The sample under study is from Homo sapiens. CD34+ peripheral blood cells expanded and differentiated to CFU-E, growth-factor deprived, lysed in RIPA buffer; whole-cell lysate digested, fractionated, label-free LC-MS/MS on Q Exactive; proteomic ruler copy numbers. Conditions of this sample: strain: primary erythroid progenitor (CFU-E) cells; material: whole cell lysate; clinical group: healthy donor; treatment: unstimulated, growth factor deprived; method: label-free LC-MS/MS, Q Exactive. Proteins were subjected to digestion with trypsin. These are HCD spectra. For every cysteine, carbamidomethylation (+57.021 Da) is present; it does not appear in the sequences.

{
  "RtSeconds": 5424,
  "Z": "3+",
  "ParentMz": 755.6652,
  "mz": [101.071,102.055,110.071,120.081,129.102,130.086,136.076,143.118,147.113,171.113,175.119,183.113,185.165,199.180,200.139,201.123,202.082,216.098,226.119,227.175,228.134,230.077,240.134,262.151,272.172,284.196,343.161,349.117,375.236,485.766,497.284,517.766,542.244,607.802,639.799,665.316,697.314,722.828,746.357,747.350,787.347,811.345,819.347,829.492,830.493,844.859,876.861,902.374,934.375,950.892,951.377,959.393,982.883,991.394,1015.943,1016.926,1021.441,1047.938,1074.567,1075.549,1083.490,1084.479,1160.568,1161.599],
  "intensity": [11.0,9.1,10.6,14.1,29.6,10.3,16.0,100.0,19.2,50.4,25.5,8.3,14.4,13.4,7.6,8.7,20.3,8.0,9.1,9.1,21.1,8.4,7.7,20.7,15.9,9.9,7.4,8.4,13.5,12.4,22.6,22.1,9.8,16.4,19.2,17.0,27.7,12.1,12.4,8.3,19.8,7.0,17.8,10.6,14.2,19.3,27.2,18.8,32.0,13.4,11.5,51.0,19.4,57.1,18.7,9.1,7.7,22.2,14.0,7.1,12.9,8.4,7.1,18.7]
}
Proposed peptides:
1. GIINDDEDDEDLM[Oxidation]MASGRPR, probability 0.50
2. GIINDDEDDEDLMM[Oxidation]ASGRPR, probability 0.45
Too few site-determining ions to place the modification firmly.
Protein match: WD repeat and HMG-box DNA-binding protein 1 (WDHD1, O75717) | Position in protein: 352-371 | Species: Homo sapiens | Measured neutral mass: 2263.974 Da
Peak annotations, taking the likeliest candidate: 102.055 is immonium E, 143.118 is a2, 171.113 is b2, 175.119 is y1, 216.098 is internal ASG, 272.172 is y2, 284.196 is b3, 343.161 is internal IND, 485.766 is y9-CH4SO++, 517.766 is y9++, 607.802 is y11-CH4SO++, 639.799 is y11++, 665.316 is y12-CH4SO++, 697.314 is y12++, 787.347 is y14-CH4SO++, 819.347 is y14++, 844.859 is y15-CH4SO++, 876.861 is y15++, 902.374 is y16-CH4SO++, 934.375 is y16++, 959.393 is y17-CH4SO++, 982.883 is y17-NH3++, 991.394 is y17++, 1015.943 is y18-CH4SO++, 1047.938 is y18++